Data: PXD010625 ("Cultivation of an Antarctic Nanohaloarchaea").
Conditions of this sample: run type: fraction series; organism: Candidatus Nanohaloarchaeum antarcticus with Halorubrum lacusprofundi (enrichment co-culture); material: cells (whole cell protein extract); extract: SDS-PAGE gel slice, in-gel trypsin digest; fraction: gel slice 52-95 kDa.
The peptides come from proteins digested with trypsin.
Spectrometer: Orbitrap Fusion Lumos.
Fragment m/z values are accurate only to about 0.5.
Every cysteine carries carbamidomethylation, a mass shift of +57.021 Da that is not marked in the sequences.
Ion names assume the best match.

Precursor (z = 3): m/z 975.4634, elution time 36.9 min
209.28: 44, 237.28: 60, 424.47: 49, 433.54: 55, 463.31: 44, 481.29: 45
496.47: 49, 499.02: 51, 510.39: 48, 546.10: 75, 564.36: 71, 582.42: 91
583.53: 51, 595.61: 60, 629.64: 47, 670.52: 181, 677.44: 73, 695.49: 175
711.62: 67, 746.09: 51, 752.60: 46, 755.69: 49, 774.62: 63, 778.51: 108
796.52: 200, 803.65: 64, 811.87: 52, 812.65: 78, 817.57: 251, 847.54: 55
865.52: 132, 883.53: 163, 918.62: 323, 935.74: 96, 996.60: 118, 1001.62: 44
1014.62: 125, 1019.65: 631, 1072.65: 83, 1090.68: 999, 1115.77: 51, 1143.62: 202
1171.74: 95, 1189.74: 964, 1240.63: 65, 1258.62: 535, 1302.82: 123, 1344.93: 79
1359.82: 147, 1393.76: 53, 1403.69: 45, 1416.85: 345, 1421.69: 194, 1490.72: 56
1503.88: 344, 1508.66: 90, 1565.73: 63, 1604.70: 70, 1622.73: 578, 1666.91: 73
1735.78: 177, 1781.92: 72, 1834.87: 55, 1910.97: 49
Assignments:
mz,ion
209.28,a2
237.28,b2
463.31,b4-H2O
481.29,b4
496.47,y4
510.39,y9²⁺
546.10,y10²⁺
564.36,b5-H2O
582.42,b5
595.61,y11²⁺
670.52,y6
677.44,b6-H2O
695.49,b6
711.62,b12²⁺
746.09,b13-H2O²⁺
752.60,y15²⁺
774.62,b14-H2O²⁺
778.51,b7-H2O
796.52,b7
811.87,b15²⁺
817.57,y7
865.52,b8-H2O
883.53,b8
918.62,y8
996.60,b9-H2O
1001.62,y9-H2O
1014.62,b9
1019.65,y9
1072.65,y10-H2O
1090.68,y10
1115.77,y21²⁺
1143.62,b10
1171.74,b22²⁺ or y11-H2O
1189.74,y11
1240.63,b11-H2O
1258.62,b11
1302.82,y12
1344.93,y25²⁺
1359.82,y13
1403.69,b12-H2O
1416.85,y14
1421.69,b12
1490.72,b13-H2O
1503.88,y15
1508.66,b13
1565.73,b14
1604.70,b15-H2O
1622.73,b15
1666.91,y16
1735.78,b16
1781.92,y17
1834.87,b17
1910.97,y18
Interpretation: HVEDTLTSMEDYSGGIVATTFSSHIAR [confident]
Elemental formula: C125H194N34O45S; Calculated mass: 2923.3658 Da; Order not shown by the fragments: H1-V2, E3-D4, H24-R27